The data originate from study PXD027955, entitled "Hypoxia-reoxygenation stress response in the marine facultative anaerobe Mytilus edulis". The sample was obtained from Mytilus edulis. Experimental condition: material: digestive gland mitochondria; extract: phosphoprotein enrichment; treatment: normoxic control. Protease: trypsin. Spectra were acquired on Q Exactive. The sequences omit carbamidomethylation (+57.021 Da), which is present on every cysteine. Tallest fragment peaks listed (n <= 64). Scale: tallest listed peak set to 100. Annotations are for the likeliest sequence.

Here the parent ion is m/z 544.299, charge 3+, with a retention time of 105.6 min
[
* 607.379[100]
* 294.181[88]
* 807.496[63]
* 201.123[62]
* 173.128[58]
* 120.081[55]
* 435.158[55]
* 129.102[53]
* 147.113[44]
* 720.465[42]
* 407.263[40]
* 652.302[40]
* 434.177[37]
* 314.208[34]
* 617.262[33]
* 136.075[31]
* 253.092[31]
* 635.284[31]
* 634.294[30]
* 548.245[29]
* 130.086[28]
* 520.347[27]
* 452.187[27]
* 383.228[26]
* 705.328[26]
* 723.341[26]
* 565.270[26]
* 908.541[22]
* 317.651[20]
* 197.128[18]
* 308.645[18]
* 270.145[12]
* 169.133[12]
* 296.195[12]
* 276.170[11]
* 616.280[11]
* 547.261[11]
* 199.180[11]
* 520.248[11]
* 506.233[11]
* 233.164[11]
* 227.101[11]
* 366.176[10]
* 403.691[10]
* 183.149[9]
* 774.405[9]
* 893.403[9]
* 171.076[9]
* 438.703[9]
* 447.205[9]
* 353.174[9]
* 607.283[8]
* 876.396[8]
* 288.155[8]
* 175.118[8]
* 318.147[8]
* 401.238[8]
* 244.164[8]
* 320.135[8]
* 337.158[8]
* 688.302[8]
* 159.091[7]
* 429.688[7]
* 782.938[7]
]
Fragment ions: 147.113 [y1 +K], 294.181 [y2 +F], 407.263 [y3 +L], 520.347 [y4 +L], 607.379 [y5 +S], 720.465 [y6 +L], 807.496 [y7 +S], 908.541 [y8 +T], 337.158 [b3 +QAH], 452.187 [b4 +D], 565.270 [b5 +L], 652.302 [b6 +S], 723.341 [b7 +A], 129.102 [y1-H2O], 130.086 [y1-NH3], 276.170 [y2-H2O], 320.135 [b3-NH3], 434.177 [b4-H2O], 435.158 [b4-NH3], 547.261 [b5-H2O], 548.245 [b5-NH3], 634.294 [b6-H2O], 317.651 [b6-H2O^2], 705.328 [b7-H2O], 403.691 [b8-H2O^2], 893.403 [b9-H2O], 447.205 [b9-H2O^2], 173.128 [internal LS-CO], 201.123 [internal LS], 253.092 [internal HD], 270.145 [internal SLS-H2O], 288.155 [internal SLS], 296.195 [internal LSL-H2O], 314.208 [internal LSL], 366.176 [internal HDL], 401.238 [internal SLSL], 120.081 [immonium F]
Putative IDs: {"QAHDLSATSLSLLFK": "99%"}
Modifications: none | Elemental formula: C73H119N19O23 | Calculated mass: 1629.8726 Da | Share of listed intensity explained: 77% | Cleavages seen: 12 of 14 | Stretches of unproven order: Q1-H3